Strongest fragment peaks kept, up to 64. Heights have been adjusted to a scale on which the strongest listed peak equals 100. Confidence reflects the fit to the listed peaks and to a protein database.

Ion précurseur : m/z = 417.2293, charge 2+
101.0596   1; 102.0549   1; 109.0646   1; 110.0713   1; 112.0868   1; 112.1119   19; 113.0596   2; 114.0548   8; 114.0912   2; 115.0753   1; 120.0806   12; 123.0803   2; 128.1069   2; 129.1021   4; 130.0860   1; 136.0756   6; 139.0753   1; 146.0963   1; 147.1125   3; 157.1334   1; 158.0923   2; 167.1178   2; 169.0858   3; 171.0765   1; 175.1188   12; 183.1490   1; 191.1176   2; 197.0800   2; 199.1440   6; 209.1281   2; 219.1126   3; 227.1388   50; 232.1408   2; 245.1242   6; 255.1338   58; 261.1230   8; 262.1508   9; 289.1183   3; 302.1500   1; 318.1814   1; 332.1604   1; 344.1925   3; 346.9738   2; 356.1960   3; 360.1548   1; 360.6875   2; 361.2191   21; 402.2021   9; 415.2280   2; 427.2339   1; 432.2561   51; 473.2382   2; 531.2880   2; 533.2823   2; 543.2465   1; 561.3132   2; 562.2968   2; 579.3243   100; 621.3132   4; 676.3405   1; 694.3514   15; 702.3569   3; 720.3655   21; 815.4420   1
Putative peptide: [Delta:H(2)C(2)]-LDFAVSR
Estimated confidence: likely
Other possibilities: none in contention
Explained peaks: R-NH3 immonium (112.0868), a1 (112.1119), F immonium (120.0806), y1-NH3 (158.0923), y1 (175.1188), internal FA-CO (191.1176), internal FA (219.1126), a2 (227.1388), y2-NH3 (245.1242), b2 (255.1338), y2 (262.1508), internal FAV (318.1814), y3-NH3 (344.1925), y3 (361.2191), b3 (402.2021), y4-NH3 (415.2280), y4 (432.2561), b4 (473.2382), y5-H2O (561.3132), y5-NH3 (562.2968), y5 (579.3243), y6-H2O (676.3405), y6 (694.3514)

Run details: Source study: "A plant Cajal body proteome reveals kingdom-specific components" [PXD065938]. Organism: Nicotiana benthamiana. Recorded for this sample: material: leaf nuclear fractions and isolated Cajal bodies; extract: fluorescence-activated sorted nuclei and particles, crosslink reversed; method: label-free, Orbitrap Exploris 480, top20 HCD; pooled peak list. Digestion enzyme: trypsin. Fragment peaks have been charge-reduced to 1+ wherever their charge could be determined.